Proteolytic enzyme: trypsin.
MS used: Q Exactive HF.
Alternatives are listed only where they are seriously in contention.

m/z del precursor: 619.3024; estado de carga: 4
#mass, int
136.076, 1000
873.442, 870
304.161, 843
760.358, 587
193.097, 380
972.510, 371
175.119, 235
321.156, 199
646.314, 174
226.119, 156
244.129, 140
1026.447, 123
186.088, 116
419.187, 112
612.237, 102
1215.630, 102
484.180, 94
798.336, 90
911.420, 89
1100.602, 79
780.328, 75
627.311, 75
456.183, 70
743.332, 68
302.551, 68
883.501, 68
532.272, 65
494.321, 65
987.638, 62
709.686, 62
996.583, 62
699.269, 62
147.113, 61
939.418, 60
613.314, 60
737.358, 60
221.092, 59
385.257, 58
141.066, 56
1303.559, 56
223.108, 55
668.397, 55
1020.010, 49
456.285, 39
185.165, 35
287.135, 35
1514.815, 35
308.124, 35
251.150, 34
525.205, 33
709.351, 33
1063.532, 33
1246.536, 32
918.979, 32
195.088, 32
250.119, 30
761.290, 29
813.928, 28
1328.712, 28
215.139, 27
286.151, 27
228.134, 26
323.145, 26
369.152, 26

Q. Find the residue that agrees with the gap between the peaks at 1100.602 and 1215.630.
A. The gap amounts to 115.028; the matching residue is aspartate (D) at residue mass 115.027.

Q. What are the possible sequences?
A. {"AGGYSSDGHQSVLDKVINNIDER": 0.99}

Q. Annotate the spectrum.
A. imm Y 136.076; y1 175.119; b3 186.088; internal GY-CO 193.097; internal GH 195.088; internal GY 221.092; internal IN 228.134; internal DK 244.129; y2-H2O 286.151; y2-NH3 287.135; y2 304.161; internal GYS 308.124; internal GHQ 323.145; y3 419.187; internal VLDK 456.285; y4 532.272; y5 646.314; y19^3+ 709.351; y19^3+ isotope 709.686; y6-NH3 743.332; y6 760.358; y7 873.442; y16^2+ 918.979; y8 972.510; y18^2+ 1020.010; y19^2+ 1063.532; y9 1100.602; y10 1215.630; y11 1328.712; y13 1514.815